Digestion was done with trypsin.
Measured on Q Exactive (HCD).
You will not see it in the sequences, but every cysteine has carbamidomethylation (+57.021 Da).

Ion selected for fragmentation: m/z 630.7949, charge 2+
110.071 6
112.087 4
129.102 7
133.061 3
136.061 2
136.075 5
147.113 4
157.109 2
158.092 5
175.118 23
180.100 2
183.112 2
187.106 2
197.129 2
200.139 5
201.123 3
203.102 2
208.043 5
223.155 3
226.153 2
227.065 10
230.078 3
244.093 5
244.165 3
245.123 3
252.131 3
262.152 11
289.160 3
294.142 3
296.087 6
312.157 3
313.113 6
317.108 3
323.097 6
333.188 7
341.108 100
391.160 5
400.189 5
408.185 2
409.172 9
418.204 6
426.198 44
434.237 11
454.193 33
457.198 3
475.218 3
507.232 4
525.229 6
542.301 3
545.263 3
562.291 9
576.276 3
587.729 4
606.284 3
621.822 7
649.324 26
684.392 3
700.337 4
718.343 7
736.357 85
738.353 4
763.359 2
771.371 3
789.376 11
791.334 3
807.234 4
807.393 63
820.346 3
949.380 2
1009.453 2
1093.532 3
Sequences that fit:
1. (pyro)-QDNLASSQTASR [0.99]
Mods: cyclisation to pyroglutamate on the N-terminus | Chemical formula: C49H81N17O22 | Share of listed intensity explained: 73% | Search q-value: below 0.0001 | Precursor neutral mass: 1259.575 Da | Residues the ladder does not order: Q1-D2
Peak annotations:
112.087	imm(R-NH3)
157.109	y1-H2O+
158.092	y1-NH3+
175.118	y1+
227.065	b2+
230.078	int. DN
245.123	y2-NH3+
262.152	y2+
313.113	a3+
323.097	b3-H2O+
333.188	y3+
341.108	b3+
426.198	a4+
434.237	y4+
454.193	b4+
525.229	b5+
545.263	y5-NH3+
562.291	y5+
649.324	y6+
718.343	y7-H2O+
736.357	y7+
789.376	y8-H2O+
807.393	y8+